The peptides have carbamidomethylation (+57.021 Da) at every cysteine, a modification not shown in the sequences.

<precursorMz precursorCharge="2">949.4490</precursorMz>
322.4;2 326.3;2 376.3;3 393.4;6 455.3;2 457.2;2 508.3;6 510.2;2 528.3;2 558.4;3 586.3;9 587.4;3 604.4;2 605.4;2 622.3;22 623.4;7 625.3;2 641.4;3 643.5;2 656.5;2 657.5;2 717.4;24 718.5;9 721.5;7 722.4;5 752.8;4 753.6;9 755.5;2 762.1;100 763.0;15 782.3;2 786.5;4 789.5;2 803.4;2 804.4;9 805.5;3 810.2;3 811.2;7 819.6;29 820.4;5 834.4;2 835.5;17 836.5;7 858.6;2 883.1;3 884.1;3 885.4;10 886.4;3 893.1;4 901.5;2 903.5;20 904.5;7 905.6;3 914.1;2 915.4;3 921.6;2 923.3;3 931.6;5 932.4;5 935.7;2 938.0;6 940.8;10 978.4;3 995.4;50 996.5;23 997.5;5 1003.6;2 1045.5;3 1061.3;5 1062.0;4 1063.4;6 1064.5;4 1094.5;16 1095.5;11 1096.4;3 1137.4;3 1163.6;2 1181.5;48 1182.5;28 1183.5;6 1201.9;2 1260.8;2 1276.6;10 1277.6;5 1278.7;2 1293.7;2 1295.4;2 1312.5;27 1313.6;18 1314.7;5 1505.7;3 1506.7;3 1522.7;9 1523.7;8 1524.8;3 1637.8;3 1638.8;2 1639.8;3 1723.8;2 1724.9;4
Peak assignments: 393.4 = y3 +AFR, 508.3 = y4 +D, 622.3 = y5 +N, 721.5 = y6 +V, 835.5 = y7 +N, 995.4 = y8 +C, 1094.5 = y9 +V, 1181.5 = y10 +S, 1312.5 = y11 +M, 1522.7 = y13 +PI, 762.1 = y13++, 1637.8 = y14 +D, 819.6 = y14++, 893.1 = y15++ +F, 586.3 = b5, 717.4 = b6 +M, 804.4 = b7 +S, 903.5 = b8 +V, 1063.4 = b9 +C, 1276.6 = b11 +NV, 1723.8 = b15, 978.4 = y8-NH3, 1163.6 = y10-H2O, 455.3 = b4-H2O, 786.5 = b7-H2O, 885.4 = b8-H2O, 1045.5 = b9-H2O, 558.4 = a5, 940.8 = prec-H2O++, 587.4 = b5 M+1, 623.4 = y5 M+1, 718.5 = b6 M+1, 805.5 = b7 M+1, 836.5 = y7 M+1, 886.4 = b8-H2O M+1, 904.5 = b8 M+1, 996.5 = y8 M+1, 1064.5 = b9 M+1, 1095.5 = y9 M+1, 1182.5 = y10 M+1, 1277.6 = b11 M+1, 1313.6 = y11 M+1, 1523.7 = y13 M+1, 1638.8 = y14 M+1
Call: IFDPIMSVCNVNDAFR
Confidence: very strong
PTMs: only the fixed ones | Molecular formula: C83H128N22O25S2 | Precursor error: -1.5 ppm | Observed mass: 1896.883 Da | Order not fixed by the main ion series: P4-I5, A14-F15

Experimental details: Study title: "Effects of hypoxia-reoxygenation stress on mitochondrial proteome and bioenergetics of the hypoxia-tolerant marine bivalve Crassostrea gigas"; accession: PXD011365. Sample origin: Magallana gigas. Experimental condition: material: gill mitochondria; extract: phosphoprotein-enriched mitochondrial proteins. Proteins were digested with trypsin. Expect fragment mass errors of up to 0.5 m/z.